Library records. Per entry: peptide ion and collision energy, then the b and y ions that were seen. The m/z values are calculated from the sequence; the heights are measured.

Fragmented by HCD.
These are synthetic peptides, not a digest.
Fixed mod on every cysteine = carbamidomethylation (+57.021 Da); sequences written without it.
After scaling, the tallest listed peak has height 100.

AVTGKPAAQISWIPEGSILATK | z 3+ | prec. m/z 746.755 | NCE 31
147.113 5 y1
171.113 12 b2
248.160 3 y2
319.198 6 y3
329.182 3 b4
412.735 5 b9²⁺
432.282 6 y4
457.277 3 b5
458.261 33 y9²⁺
469.277 4 b10²⁺
512.793 5 b11²⁺
514.803 3 y10²⁺
545.366 3 y5
689.419 14 y7
696.404 3 b8
818.462 6 y8
824.462 21 b9
915.515 100 y9
937.547 8 b10
1024.579 14 b11
1028.599 9 y10
1210.658 11 b12
1214.678 4 y11
1301.710 4 y12
1323.742 5 b13

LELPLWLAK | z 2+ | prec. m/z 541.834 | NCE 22
147.113 1 y1
218.150 2 y2
243.134 100 b2
331.234 2 y3
356.218 28 b3
364.229 5 y6²⁺
420.771 24 y7²⁺
517.313 2 y4
630.397 2 y5
727.450 80 y6
840.534 58 y7
969.577 8 y8

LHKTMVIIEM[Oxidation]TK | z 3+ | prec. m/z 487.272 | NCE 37
147.113 36 y1
248.160 44 y2
251.150 87 b2
306.170 4 b5²⁺
319.165 4 y5²⁺
355.705 8 b6²⁺
379.245 14 b3
395.196 51 y3
412.247 5 b7²⁺
480.293 18 b4
524.238 75 y4
611.333 20 b5
637.323 100 y5
710.402 42 b6
750.407 33 y6
823.486 8 b7
849.475 4 y7

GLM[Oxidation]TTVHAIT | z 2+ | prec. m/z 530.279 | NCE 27
120.066 58 y1
171.113 50 b2
233.150 18 y2
318.148 39 b3
378.689 10 b7²⁺
414.208 39 b8²⁺
419.196 6 b4
441.246 26 y4
445.226 47 y8²⁺
470.750 16 b9²⁺
520.244 4 b5
540.314 18 y5
641.362 31 y6
742.409 100 y7
756.371 6 b7
827.408 45 b8
889.445 75 y8
940.492 25 b9

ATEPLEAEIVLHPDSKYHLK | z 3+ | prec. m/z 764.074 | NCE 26
147.113 4 y1
173.092 13 b2
260.197 1 y2
302.135 4 b3
397.256 1 y3
399.187 1 b4
494.267 3 y8²⁺
512.271 3 b5
560.319 1 y4
562.796 3 y9²⁺
619.338 2 y10²⁺
641.314 2 b6
668.872 6 y11²⁺
712.351 2 b7
725.414 6 y12²⁺
775.446 2 y6
789.936 12 y13²⁺
825.454 29 y14²⁺
865.952 1 b16²⁺
889.975 25 y15²⁺
890.473 31 y7
946.517 13 y16²⁺
987.526 20 y8
995.044 100 y17²⁺
1059.565 14 y18²⁺
1124.585 5 y9
1237.669 3 y10
1336.737 2 y11